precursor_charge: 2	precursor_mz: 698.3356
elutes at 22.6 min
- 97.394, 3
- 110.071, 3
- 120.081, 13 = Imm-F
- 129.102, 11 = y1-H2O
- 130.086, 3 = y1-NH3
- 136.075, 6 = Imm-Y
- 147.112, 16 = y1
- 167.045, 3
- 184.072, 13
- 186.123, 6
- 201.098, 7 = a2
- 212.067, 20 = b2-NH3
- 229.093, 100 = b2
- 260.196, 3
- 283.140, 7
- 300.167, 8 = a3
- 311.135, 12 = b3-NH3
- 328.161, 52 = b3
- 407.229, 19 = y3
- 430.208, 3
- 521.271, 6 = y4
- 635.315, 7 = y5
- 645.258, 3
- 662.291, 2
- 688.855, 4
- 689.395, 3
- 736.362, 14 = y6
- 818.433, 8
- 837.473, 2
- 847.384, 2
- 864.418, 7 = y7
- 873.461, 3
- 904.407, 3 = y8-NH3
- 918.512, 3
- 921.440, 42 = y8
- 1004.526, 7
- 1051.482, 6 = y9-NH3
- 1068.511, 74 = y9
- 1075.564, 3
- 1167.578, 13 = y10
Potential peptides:
#1 NNVFGQTNNPYK (secure)
Modifications: none | Theoretical neutral mass: 1394.6579 Da | Precursor error: -0.9 ppm | Bonds covered: 9 of 11

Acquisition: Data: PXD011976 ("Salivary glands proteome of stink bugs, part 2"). Derived from Nezara viridula. Proteolysis: trypsin. The data come from Q Exactive Plus.